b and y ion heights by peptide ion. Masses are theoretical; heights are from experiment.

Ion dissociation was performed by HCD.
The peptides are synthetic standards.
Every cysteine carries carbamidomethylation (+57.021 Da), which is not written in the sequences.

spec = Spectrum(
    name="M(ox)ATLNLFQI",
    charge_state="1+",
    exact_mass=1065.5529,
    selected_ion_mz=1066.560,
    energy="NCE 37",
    ms2=[(132.1019, 1, "y1"), (219.0798, 100, "b2"), (260.1605, 4, "y2"), (320.1275, 35, "b3"), (407.2289, 3, "y3"), (433.2115, 7, "b4"), (547.2545, 11, "b5"), (660.3385, 10, "b6")]
)

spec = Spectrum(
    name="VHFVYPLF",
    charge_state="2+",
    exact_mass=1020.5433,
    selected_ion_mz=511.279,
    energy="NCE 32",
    ms2=[(166.0863, 42, "y1"), (237.1346, 4, "b2"), (279.1703, 5, "y2"), (372.1974, 7, "b6(2+)"), (384.2030, 16, "b3"), (483.2714, 10, "b4"), (646.3348, 100, "b5"), (856.4716, 13, "b7")]
)

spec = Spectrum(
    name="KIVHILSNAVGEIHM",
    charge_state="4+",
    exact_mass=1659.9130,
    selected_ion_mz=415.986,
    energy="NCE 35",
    ms2=[(150.0583, 9, "y1"), (239.6604, 2, "b4(2+)"), (242.1863, 4, "b2"), (265.1256, 1, "y4(2+)"), (287.1172, 100, "y2"), (293.6363, 1, "y5(2+)"), (296.2025, 7, "b5(2+)"), (341.2547, 4, "b3"), (343.1705, 1, "y6(2+)"), (352.7445, 17, "b6(2+)"), (396.2605, 16, "b7(2+)"), (400.2013, 29, "y3"), (453.2820, 53, "b8(2+)"), (478.3136, 19, "b4"), (488.8005, 31, "b9(2+)"), (529.2439, 3, "y4"), (586.2654, 92, "y5"), (591.3977, 17, "b5"), (685.3338, 4, "y6"), (704.4818, 8, "b6"), (791.5138, 5, "b7"), (905.5567, 10, "b8"), (976.5938, 1, "b9")]
)

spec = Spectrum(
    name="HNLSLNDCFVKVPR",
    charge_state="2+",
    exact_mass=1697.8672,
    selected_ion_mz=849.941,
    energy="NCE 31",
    ms2=[(175.1190, 15, "y1"), (252.1091, 100, "b2"), (272.1717, 56, "y2"), (365.1932, 32, "b3"), (371.2401, 25, "y3"), (452.2252, 13, "b4"), (499.3351, 21, "y4"), (565.3093, 8, "b5"), (598.4035, 7, "y5"), (667.8479, 10, "y11(2+)"), (679.3522, 10, "b6"), (724.3900, 5, "y12(2+)"), (745.4719, 7, "y6"), (781.4114, 45, "y13(2+)"), (794.3792, 18, "b7"), (905.5026, 48, "y7"), (954.4098, 3, "b8"), (1020.5295, 18, "y8"), (1101.4781, 3, "b9"), (1134.5724, 46, "y9"), (1200.5466, 9, "b10"), (1247.6565, 27, "y10"), (1328.6416, 10, "b11"), (1334.6885, 74, "y11"), (1427.7100, 10, "b12"), (1447.7726, 70, "y12"), (1561.8156, 30, "y13")]
)